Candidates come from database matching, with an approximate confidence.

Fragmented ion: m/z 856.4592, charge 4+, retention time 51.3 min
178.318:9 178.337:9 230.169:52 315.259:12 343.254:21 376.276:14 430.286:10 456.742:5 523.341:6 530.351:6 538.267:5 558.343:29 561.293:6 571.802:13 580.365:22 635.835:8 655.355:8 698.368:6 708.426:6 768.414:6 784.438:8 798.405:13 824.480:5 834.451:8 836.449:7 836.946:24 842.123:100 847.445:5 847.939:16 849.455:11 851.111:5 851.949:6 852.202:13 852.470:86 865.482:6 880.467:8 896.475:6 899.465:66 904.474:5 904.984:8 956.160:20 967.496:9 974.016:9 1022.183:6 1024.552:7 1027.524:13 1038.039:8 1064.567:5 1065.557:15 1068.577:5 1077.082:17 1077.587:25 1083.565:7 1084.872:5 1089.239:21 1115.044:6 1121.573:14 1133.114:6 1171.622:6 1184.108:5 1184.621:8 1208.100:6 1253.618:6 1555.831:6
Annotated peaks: 376.276: y1+, 523.341: y2+, 580.365: y3+, 708.426: y4+, 852.470: y6+, 967.496: y7+, 1064.567: y8+, 1121.573: y9+, 561.293: y9++, 1077.082: y18++, 842.123: y21+++, 880.467: y22+++, 1027.524: y26+++, 343.254: b1+, 430.286: b2+, 558.343: b3+, 784.438: b5+, 899.465: b6+, 571.802: b8++, 635.835: b9++, 798.405: b12++, 847.939: b13++, 904.474: b14++, 655.355: b15+++, 1068.577: y18-NH3++, 1253.618: b9-NH3+, 974.016: b15-NH3++, 1038.039: b16-NH3++, 1171.622: b19-NH3++, 315.259: a1+, 530.351: a3+, 851.949: parent-H2O++++, 852.202: parent-NH3++++, 230.169: cleaved tag, 904.984: b14++ M+1, 1077.587: y18++ M+1
Proposed sequence: [TMT6plex]-ISQPEDSRQPNNVIRQPLGPDGSQGFK[TMT6plex] (confidence 99%)
Chemical formula: C142[13C]8H242N42[15N]2O47; Precursor error: -0.9 ppm; Protein: SUZ RNA-binding domain-containing (SZRD1, Q7Z422); Protein positions: 123-149; Neutral mass: 3421.808 Da

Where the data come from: The biological material was derived from Homo sapiens. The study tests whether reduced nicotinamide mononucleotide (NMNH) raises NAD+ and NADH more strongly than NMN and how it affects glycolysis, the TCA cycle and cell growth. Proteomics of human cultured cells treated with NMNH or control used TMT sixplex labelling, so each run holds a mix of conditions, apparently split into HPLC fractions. Proteolytic enzyme: trypsin. MS/MS on Orbitrap Fusion Lumos, fragmentation by HCD.